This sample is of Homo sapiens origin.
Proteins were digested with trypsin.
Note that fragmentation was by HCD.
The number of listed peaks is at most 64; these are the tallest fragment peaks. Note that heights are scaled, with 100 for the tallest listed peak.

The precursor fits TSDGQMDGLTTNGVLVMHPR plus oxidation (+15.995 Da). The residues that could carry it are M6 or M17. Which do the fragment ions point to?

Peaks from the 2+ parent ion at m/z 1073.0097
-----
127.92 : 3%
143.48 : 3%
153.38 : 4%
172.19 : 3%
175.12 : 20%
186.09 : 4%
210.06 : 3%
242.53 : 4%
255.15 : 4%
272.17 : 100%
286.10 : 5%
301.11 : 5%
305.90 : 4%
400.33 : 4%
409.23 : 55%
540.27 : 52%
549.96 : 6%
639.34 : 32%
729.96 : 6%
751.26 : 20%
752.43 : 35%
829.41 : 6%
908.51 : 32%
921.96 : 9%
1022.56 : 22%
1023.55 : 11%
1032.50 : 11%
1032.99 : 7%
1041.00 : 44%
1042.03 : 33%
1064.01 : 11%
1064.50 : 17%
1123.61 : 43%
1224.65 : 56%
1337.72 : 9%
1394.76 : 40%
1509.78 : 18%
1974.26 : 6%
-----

Fits M6, not M17: y4 at 540.27, y10 at 1123.61 and y11 at 1224.65. The peptide is TSDGQM(+15.99)DGLTTNGVLVMHPR; the site is M6.

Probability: 99%
Ions assigned:
175.12 y1
186.09 GQ internal
255.15 y2-NH3
272.17 y2
286.10 b3-H2O
301.11 DGQ internal
409.23 y3
540.27 y4
639.34 y5
751.26 b7
752.43 y6
908.51 y8
1022.56 y9
1064.01 prec-H2O++
1064.50 prec-NH3++
1123.61 y10
1224.65 y11
1394.76 y13
1509.78 y14